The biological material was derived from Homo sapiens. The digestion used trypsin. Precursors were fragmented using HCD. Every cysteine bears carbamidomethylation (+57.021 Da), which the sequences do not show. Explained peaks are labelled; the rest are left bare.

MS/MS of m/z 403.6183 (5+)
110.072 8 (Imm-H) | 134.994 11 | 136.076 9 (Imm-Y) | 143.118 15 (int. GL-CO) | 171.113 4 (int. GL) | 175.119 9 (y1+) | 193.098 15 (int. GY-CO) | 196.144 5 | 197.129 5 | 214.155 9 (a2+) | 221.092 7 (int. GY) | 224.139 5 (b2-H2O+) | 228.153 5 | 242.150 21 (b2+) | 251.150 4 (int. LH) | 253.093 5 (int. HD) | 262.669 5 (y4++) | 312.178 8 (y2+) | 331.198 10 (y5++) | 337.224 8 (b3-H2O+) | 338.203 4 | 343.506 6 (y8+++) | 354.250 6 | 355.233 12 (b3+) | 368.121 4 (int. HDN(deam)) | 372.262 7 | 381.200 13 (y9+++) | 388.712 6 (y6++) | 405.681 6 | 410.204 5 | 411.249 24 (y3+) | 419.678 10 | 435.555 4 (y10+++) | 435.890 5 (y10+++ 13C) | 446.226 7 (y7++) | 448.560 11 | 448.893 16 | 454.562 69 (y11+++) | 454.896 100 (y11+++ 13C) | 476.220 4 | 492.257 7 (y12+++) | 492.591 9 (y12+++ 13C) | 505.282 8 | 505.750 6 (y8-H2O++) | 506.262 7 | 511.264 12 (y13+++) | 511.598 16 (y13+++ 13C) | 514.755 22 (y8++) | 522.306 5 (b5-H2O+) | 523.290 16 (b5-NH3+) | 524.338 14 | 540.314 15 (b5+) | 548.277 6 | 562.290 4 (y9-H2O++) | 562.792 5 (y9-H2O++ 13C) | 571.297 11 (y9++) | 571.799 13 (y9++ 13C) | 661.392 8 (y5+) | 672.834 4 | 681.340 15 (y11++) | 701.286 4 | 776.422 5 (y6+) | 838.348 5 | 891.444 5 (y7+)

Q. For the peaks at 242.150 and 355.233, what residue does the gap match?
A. The gap equals 113.083 and corresponds to leucine or isoleucine (L/I), which has a residue mass of 113.084.

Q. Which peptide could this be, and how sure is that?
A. QILQGLGYLHDN(deam)HIVHR
Est. probability: 99%
Close rivals: -

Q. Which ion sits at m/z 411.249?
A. The signal at m/z 411.249 is annotated y3+: the last 3 residues (VHR), charge 1+.

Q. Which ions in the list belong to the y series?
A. y1, y2, y3, y4, y5, y6, y7, y8, y9, y10, y11, y12 and y13.

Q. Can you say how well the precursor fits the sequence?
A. Calculation gives m/z 403.6182, hence an error of +0.3 ppm.

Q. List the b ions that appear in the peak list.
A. b2, b3 and b5.